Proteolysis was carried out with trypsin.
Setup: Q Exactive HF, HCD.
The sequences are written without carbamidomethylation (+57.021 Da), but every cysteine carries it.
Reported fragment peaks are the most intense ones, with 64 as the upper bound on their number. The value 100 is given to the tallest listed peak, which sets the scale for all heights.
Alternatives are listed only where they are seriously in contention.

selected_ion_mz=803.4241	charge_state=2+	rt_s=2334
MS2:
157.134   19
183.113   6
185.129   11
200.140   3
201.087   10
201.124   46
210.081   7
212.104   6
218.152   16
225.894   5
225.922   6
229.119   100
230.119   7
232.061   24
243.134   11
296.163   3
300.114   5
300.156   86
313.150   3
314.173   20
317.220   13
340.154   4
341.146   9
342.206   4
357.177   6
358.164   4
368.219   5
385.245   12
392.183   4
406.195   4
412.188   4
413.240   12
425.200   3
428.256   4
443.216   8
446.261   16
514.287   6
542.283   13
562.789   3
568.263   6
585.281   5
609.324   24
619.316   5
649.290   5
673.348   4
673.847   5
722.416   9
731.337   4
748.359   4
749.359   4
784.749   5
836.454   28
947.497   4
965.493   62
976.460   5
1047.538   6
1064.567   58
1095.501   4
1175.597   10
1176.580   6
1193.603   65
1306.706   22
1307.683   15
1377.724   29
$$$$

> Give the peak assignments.
- AL-CO internal, 157.134
- AL internal, 185.129
- y2-H2O, 200.140
- EA internal, 201.087
- a2, 201.124
- y2, 218.152
- b2, 229.119
- LE internal, 243.134
- EAL-H2O internal, 296.163
- b3, 300.156
- EAL internal, 314.173
- y3, 317.220
- EVE-H2O internal, 340.154
- LEV internal, 342.206
- ENL internal, 357.177
- EVE internal, 358.164
- a4, 385.245
- YEV internal, 392.183
- b4, 413.240
- y4-H2O, 428.256
- EALE internal, 443.216
- y4, 446.261
- a5, 514.287
- b5, 542.283
- y5, 609.324
- y6, 722.416
- y7, 836.454
- y8-H2O, 947.497
- y8, 965.493
- y9-NH3, 1047.538
- y9, 1064.567
- y10-H2O, 1175.597
- y10-NH3, 1176.580
- y10, 1193.603
- y11, 1306.706
- y12, 1377.724

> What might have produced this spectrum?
{"VEALEVENLYEVAK": "99%"}

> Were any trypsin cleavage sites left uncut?
None.